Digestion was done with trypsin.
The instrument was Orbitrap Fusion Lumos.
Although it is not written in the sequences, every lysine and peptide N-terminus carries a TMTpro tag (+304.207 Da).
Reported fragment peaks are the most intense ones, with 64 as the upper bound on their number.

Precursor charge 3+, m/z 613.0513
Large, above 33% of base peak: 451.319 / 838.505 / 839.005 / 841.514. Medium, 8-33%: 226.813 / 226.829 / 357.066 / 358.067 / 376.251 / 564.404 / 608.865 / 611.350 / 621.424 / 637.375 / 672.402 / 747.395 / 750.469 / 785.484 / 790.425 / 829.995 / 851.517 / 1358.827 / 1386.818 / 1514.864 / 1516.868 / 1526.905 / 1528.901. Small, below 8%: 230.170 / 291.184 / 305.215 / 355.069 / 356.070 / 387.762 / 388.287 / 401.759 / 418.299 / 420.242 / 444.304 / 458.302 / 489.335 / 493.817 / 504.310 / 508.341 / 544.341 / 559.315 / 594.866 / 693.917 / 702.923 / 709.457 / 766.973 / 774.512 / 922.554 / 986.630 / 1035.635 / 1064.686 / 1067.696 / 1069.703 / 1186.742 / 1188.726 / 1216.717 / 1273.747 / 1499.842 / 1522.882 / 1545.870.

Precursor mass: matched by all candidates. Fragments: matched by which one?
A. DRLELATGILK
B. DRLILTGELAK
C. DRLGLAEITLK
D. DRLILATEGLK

DRLILATEGLK, option D. Ion matches (b and y): 8 for A, 9 for B, 8 for C and 20 for D.

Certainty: 0.99
Annotated peaks: cleaved tag at 305.215 | b4 2+ at 401.759 | b1 at 420.242 | y1 at 451.319 | b5 2+ at 458.302 | b6 2+ at 493.817 | b7 2+ at 544.341 | b2-NH3 at 559.315 | y2 at 564.404 | b8 2+ at 608.865 | y3 at 621.424 | b9 2+ at 637.375 | b3-NH3 at 672.402 | b10 2+ at 693.917 | y10 2+ at 709.457 | y4 at 750.469 | b4-NH3 at 785.484 | y5 at 851.517 | y6 at 922.554 | b6 at 986.630 | y7 at 1035.635 | a8 at 1188.726 | b8 at 1216.717 | b9 at 1273.747 | a10 at 1358.827 | b10 at 1386.818